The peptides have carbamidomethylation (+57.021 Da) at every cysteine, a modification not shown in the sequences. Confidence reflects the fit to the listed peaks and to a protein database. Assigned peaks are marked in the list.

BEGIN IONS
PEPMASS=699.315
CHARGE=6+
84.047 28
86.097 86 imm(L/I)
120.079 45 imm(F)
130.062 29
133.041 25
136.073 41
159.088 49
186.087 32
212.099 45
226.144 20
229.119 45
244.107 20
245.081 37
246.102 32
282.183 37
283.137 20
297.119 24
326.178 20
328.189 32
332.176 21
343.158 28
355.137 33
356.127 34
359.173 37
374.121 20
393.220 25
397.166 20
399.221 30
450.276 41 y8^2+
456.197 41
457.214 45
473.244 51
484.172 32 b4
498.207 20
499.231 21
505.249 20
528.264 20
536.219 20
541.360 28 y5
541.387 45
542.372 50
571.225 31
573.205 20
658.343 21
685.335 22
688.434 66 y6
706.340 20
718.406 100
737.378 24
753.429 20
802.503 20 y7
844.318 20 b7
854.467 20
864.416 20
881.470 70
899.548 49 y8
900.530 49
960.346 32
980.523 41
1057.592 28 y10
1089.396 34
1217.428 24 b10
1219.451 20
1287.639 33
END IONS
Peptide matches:
#1 GCHESCLDEEVEGQGFCSGPGWDPVTGWGTPNFPALLK, probability 60%
#2 anything else, probability 40%
Neutral mass: 4189.846 Da

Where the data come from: Organism(s): Homo sapiens. Protein cleavage by trypsin. The instrument was TripleTOF 5600.